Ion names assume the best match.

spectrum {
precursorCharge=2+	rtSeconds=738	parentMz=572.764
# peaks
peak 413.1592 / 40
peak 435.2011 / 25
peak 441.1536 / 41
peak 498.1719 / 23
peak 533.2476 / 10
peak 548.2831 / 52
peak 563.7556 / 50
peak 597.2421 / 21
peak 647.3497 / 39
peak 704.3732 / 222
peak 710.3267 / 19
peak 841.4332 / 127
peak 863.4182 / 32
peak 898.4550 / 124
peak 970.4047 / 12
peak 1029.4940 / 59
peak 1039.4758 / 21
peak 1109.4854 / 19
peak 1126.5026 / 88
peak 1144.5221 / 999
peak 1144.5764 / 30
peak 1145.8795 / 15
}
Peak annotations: 1144.5221 [parent], 704.3732 [y6], 841.4332 [y7], 898.4550 [y8], 1029.4940 [y9], 548.2831 [y4], 563.7556 [parent-18(2+)], 441.1536 [b4], 413.1592 [a4], 647.3497 [y5], 435.2011 [y3], 498.1719 [b5], 597.2421 [b6], 710.3267 [b7], 970.4047 [b9]
First choice: DMGHGVLMER - high
Modified residues: none; Molecular formula: C46H77N15O15S2; Share of listed intensity explained: 90%; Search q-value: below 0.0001; Protein: Meso-diaminopimelate D-dehydrogenase (Amuc_0581, B2UPE1); Position in protein: 218-227; Precursor neutral mass: 1143.513 Da; Stretches of unproven order: M8-E9

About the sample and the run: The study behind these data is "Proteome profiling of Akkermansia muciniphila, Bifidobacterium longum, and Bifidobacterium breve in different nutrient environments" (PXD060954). Origin (species): Akkermansia muciniphila ATCC BAA-835. The study asks how glycans shape growth and protein expression of Akkermansia muciniphila, Bifidobacterium breve and Bifidobacterium longum in monoculture and pairwise co-culture. Cultures were grown anaerobically for 24 h in BHI base medium alone or with glucose + N-acetylglucosamine, mucin or arabinoxylan, with three biological replicates each, and analysed by label-free proteomics. The sample: strain: ATCC BAA-835; treatment: monoculture; medium: BHI base medium; material: cell pellet; time: 24 h. Proteins were digested with trypsin. Data were collected on timsTOF Pro.